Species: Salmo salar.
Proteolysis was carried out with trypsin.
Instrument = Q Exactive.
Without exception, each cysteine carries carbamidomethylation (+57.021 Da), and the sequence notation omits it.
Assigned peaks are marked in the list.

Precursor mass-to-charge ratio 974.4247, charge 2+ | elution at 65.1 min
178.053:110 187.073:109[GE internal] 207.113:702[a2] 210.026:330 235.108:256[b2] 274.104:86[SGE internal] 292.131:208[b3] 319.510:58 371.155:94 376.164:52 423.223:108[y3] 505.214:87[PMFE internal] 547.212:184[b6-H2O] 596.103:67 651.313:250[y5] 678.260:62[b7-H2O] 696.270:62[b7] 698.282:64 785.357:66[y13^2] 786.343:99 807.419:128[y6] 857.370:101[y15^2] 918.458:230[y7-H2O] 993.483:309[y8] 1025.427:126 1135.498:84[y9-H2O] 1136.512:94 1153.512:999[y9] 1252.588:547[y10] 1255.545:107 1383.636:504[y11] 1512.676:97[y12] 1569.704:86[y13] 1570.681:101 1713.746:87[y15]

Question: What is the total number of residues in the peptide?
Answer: Residues: 17.

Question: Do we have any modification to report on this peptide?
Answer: None.

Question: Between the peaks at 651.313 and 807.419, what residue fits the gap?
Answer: Spacing 156.106 -> arginine (R), residue mass 156.101.

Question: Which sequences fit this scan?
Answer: SFGSGEMVCGERPMFEK, probability 99%

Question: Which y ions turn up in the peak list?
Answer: y3, y5, y6, y8, y9, y10, y11, y12, y13 and y15.

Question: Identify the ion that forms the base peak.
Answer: The signal at m/z 1153.512 corresponds to y9, namely the last 9 residues (CGERPMFEK), charge 1+.

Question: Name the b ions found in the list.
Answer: b2, b3 and b7.

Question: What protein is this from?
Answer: Prothrombin (LOC106587117, A0A1S3PSI5), residues 325 to 341.